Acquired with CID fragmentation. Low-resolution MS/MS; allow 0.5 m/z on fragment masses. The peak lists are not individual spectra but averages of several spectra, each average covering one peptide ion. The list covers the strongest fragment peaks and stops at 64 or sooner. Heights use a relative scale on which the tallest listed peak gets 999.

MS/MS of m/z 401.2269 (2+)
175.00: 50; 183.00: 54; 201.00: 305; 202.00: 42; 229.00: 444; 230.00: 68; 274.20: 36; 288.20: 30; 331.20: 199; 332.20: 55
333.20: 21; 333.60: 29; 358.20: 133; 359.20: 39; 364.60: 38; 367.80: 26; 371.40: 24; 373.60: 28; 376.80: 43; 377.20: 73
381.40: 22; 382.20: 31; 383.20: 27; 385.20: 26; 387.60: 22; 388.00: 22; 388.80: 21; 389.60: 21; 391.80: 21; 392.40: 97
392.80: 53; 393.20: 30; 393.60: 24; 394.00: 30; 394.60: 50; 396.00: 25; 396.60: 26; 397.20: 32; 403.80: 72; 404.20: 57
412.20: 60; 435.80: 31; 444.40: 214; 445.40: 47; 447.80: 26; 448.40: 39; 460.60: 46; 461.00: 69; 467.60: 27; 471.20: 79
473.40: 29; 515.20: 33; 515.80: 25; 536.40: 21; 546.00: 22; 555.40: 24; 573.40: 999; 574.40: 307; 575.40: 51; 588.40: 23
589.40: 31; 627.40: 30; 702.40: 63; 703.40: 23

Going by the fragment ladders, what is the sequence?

Precursor at m/z 401.2269 and 2+, hence neutral mass 800.439 Da.

The y ions, taken from the C-terminus, build up from water plus a proton (19.018):
y2 274.20: +255.18 = a gap that may be R + V (this step gives no order)
y3 331.20: +57.00 = G
y4 444.40: +113.20 = L/I
y5 573.40: +129.00 = E
y6 702.40: +129.00 = E
From the last y ion to the whole peptide (MH+): 99.05 = V

The b-ion series, read from the N-terminus, with a start of 1.007 (one proton):
b2 229.00: +227.99 = a gap that may be D + L/I, or E + V, or M + P, or N + N (this step gives no order)
b3 358.20: +129.20 = E
b4 471.20: +113.00 = L/I
b? 627.40: +156.20 = a gap that may be R, or G + V (this step gives no order)
Step from the final b ion to the whole peptide (MH+ - H2O): 156.04 = R

Given the precursor mass, the b ion at 627.40 and the y ion at 274.20 break bonds that are 99.15 apart: V

The peptide in the match is VEELGVR, at 800.439 Da by calculation. Caveat: nothing in these steps tells L from I.

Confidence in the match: 0.99
Peak annotations:
a2: 201.00
b2: 229.00
y2: 274.20
y3: 331.20
b3: 358.20
b3 M+1: 359.20
parent-H2O(2+): 392.40
y4: 444.40
y4 M+1: 445.40
b4: 471.20
y5: 573.40
y5 M+1: 574.40
b6: 627.40
y6: 702.40
y6 M+1: 703.40